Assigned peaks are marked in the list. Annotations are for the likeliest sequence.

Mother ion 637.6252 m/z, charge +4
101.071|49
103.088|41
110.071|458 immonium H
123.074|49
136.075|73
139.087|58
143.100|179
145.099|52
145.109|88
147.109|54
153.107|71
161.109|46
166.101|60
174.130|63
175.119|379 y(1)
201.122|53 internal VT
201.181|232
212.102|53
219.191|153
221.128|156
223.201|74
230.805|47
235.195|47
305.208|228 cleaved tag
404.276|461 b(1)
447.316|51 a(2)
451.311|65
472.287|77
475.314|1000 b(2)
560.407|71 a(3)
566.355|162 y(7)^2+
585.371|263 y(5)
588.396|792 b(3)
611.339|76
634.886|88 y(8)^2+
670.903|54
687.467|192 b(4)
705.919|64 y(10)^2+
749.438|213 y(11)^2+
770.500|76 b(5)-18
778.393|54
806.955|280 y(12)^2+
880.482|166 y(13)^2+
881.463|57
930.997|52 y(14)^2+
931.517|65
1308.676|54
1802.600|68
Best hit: [iTRAQ8plex]-VALVTFN[Deamidated]SAAHNK[iTRAQ8plex]PSLIR
Match probability: 0.99
Chemical formula: C101[13C]14H191N31[15N]2O31 | Bond coverage: 12 of 17 | Residues whose order the peaks leave open: N12-K13, P14-I17

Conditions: Proteins were subjected to digestion with trypsin. The data come from Q Exactive.